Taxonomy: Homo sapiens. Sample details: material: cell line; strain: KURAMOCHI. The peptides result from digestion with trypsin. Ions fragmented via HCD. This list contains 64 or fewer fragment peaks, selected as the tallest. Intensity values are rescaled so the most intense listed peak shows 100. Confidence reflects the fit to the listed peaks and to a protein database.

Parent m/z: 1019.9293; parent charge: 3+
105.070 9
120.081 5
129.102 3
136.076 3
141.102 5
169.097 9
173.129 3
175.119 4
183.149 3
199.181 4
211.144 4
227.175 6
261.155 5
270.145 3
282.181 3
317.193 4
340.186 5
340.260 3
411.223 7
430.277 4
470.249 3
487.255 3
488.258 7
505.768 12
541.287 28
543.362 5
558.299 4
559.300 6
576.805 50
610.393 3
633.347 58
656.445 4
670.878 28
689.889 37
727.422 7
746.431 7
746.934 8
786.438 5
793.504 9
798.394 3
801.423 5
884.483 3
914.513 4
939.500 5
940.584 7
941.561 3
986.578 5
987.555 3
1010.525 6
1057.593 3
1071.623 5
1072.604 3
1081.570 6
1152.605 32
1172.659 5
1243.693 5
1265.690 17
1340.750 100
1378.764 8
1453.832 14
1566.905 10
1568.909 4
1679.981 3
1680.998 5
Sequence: APLEFGGPLGAAALLLLLPATMFHLLLAAR
Est. probability: 65%
Competing matches: PALEFGGPLGAAALLLLLPATMFHLLLAAR (confidence 30%)
Neutral mass: 3056.766 Da
Peak labels, taking the likeliest candidate:
ion	m/z
y(1)	175.119
y(3)	317.193
y(4)	430.277
y(5)	543.362
y(6)	656.445
y(7)	793.504
y(9)	1071.623
y(10)	1172.659
y(11)	1243.693
y(12)	1340.750
y(12)^2	670.878
y(13)	1453.832
y(13)^2	727.422
y(14)	1566.905
b(2)	169.097
b(3)	282.181
b(4)	411.223
b(10)	939.500
b(11)	1010.525
b(12)	1081.570
b(13)	1152.605
b(14)	1265.690
b(15)	1378.764
a(2)	141.102
internal-PL-CO	183.149
internal-LL-CO	199.181
internal-PL	211.144
internal-LL	227.175
internal-PAT	270.145
internal-PLE	340.186
internal-LLL	340.260
internal-PLEF	487.255
imm(F)	120.081